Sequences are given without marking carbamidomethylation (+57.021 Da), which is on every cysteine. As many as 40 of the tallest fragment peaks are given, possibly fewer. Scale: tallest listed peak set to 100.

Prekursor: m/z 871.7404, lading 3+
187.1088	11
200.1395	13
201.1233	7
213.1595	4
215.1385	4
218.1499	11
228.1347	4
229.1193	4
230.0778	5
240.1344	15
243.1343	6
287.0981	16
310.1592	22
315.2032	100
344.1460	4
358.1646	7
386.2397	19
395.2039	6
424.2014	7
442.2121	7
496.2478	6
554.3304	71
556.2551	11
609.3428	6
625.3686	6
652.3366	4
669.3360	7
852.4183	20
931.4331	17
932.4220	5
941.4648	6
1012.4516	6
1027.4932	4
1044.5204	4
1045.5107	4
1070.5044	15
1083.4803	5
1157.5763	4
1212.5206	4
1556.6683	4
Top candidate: IEDVLEMATVGGWEACGGELTGYR - 0.90
Modified residues: only the fixed ones; Calculated mass: 2612.1887 Da; Mass error: +4.1 ppm; Matched intensity: 15%; Backbone bonds with an ion: 9 of 23; Neutral mass: 2612.199 Da
Assignments: 395.20 = y3+, 496.25 = y4+, 609.34 = y5+, 852.42 = y8+, 1012.45 = y9+, 1083.48 = y10+, 1212.52 = y11+, 243.13 = b2+, 358.16 = b3+, 215.14 = a2+

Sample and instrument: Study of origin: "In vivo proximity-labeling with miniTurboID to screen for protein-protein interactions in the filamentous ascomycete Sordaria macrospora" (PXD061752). Taxonomy: Sordaria macrospora. Sample conditions: material: mycelium, biotin affinity-enriched proteins; medium: Biomalt maize medium. Proteins were cut into peptides with trypsin. The instrument was Q Exactive HF. Charge deconvolution was applied to those fragments whose charge was readable.